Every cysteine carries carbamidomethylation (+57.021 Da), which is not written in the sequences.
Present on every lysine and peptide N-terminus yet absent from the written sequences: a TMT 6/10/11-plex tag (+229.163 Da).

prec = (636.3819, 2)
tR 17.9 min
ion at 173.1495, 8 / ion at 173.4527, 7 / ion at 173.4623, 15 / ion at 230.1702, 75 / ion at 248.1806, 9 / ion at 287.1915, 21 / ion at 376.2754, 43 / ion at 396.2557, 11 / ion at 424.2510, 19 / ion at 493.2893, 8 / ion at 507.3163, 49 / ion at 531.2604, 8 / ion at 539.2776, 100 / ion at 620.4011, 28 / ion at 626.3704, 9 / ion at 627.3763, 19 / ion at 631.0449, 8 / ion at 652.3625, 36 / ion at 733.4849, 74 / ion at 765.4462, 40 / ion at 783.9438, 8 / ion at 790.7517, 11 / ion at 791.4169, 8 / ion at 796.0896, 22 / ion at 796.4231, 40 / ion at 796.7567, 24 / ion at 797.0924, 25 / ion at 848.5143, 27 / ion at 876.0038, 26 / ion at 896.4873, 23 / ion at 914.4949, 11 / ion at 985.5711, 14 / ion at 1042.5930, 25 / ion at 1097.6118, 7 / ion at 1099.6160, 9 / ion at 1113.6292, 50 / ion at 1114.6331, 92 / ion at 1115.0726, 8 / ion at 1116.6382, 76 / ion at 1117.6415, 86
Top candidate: GHDLIMK
Match probability: 99%
Could also be: n/a
Elemental formula: C51[13C]8H100N12[15N]2O14S
Monoisotopic mass: 1270.7473 Da
Intensity explained: 50%
Backbone bonds with an ion: 6 of 6
Protein's organism: Homo sapiens
Observed mass: 1270.749 Da
Stretches of unproven order: none
Peak assignments: 376.28 [y1]; 507.32 [y2]; 620.40 [y3]; 733.48 [y4]; 848.51 [y5]; 985.57 [y6]; 493.29 [y6 2+]; 287.19 [b1]; 424.25 [b2]; 539.28 [b3]; 652.36 [b4]; 765.45 [b5]; 896.49 [b6]; 396.26 [a2]; 627.38 [precursor-H2O 2+]; 230.17 [whole tag]

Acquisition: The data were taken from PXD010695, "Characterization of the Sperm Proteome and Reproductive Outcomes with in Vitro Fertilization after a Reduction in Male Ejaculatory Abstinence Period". Derived from Homo sapiens. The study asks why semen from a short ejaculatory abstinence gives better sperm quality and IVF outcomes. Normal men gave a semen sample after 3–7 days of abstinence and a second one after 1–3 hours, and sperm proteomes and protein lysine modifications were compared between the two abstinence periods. Conditions of this sample: material: sperm from semen; clinical group: normal. The protease used was trypsin. The measurements used Orbitrap Fusion as the mass spectrometer and HCD for fragmentation.